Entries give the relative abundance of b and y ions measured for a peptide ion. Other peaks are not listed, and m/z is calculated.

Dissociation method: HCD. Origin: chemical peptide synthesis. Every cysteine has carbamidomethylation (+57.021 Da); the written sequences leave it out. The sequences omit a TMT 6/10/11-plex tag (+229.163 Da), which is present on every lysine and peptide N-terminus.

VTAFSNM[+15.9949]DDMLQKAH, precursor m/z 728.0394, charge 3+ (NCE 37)
156.0768 100 y1
227.1139 32 y2
292.6895 5 y3^2
329.2386 26 b1
356.7188 10 y4^2
413.2608 12 y5^2
430.2863 23 b2
478.7811 15 y6^2
501.3234 63 b3
536.2946 10 y7^2
584.3718 43 y3
648.3918 72 b4
712.4304 39 y4
735.4238 43 b5
825.5144 27 y5
849.4668 38 b6
956.5549 9 y6
978.5022 5 b13^2
1014.0208 4 b14^2
1071.5818 8 y7
1111.5292 3 b8
1186.6088 6 y8
1226.5560 10 b9
1357.5966 3 b10
1534.7191 3 y11

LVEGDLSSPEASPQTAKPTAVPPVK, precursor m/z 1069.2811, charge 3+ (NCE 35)
335.2285 1 y4^2
343.2543 13 b1
376.2757 14 y1
442.3227 10 b2
475.3441 1 y2
571.3653 11 b3
572.3969 10 y3
628.3867 2 b4
669.4497 100 y4
697.9604 5 y9^2
733.4789 3 y10^2
743.4137 25 b5
768.5181 6 y5
784.0028 4 y11^2
839.5552 2 y6
856.4977 10 b6
896.5585 12 y13^2
940.0745 4 y14^2
943.5298 11 b7
975.5930 3 y15^2
1030.5618 15 b8
1037.6556 23 y8
1085.0938 28 b17^2
1088.6407 6 y17^2
1132.1567 3 y18^2
1175.6727 3 y19^2
1184.1440 3 b19^2
1219.6626 10 b20^2
1232.2148 3 y20^2
1256.6571 6 b10
1269.1968 13 b21^2
1318.2390 1 y22^2
1327.6943 6 b11
1382.7603 1 y23^2
1394.9136 2 y9
1414.7263 8 b12
1639.8376 1 b14
1811.9225 1 b16

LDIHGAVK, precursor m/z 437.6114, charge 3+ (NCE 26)
354.7157 42 b4^2
370.7345 42 y5^2
376.2757 43 y1
383.2265 45 b5^2
418.7450 34 b6^2
427.2765 56 y6^2
458.2812 98 b2
468.2792 7 b7^2
475.3441 36 y2
546.3813 23 y3
571.3653 70 b3
603.4027 100 y4
708.4242 6 b4

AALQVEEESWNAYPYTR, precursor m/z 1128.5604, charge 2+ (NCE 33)
175.1190 39 y1
301.2073 70 b1
372.2444 100 b2
485.3285 80 b3
536.2827 81 y4
613.3871 92 b4
699.3461 21 y5
712.4555 57 b5
770.3832 14 y6
841.4981 45 b6
884.4261 42 y7
970.5406 20 b7
1099.5833 22 b8
1157.5375 55 y9
1186.6154 13 b9
1286.5801 22 y10
1372.6946 21 b10
1415.6227 19 y11
1544.6652 33 y12
1643.7336 18 y13
1771.7922 20 y14
1884.8762 21 y15

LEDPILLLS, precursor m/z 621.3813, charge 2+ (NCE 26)
219.1339 18 y2
332.2180 3 y3
445.3021 2 y4
587.3238 9 b3
684.3766 9 b4
797.4606 72 b5
910.5447 100 b6
1023.6288 53 b7

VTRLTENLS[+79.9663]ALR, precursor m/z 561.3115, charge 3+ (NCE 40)
175.1190 100 y1
288.2030 7 y2
293.6974 19 b3^2
329.2386 17 b1
400.7632 3 b5^2
430.2863 12 b2
465.2845 15 b6^2
522.3060 32 b7^2
578.8480 12 b8^2

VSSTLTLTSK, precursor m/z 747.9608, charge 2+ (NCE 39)
329.2386 100 b1
376.2757 50 y1
416.2707 45 b2
463.3078 64 y2
503.3027 40 b3
564.3555 73 y3
604.3503 72 b4
677.4395 52 y4
717.4344 56 b5
778.4872 62 y5
818.4821 67 b6
891.5712 23 y6
931.5662 31 b7
992.6190 13 y7
1032.6139 25 b8
1079.6510 18 y8
1119.6459 5 b9
1166.6830 61 y9

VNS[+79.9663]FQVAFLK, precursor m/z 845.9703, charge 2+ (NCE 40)
329.2386 70 b1
376.2757 100 y1
443.2816 40 b2
489.3598 50 y2
636.4282 44 y3
707.4653 59 y4
885.4069 5 b5
934.5923 11 y6
984.4753 2 b6
1081.6608 13 y7

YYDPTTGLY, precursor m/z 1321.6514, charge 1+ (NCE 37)
393.2336 36 b1
556.2969 18 b2
651.3348 1 y6
671.3238 100 b3
768.3766 3 b4
869.4243 3 b5
970.4719 2 b6
1027.4934 4 b7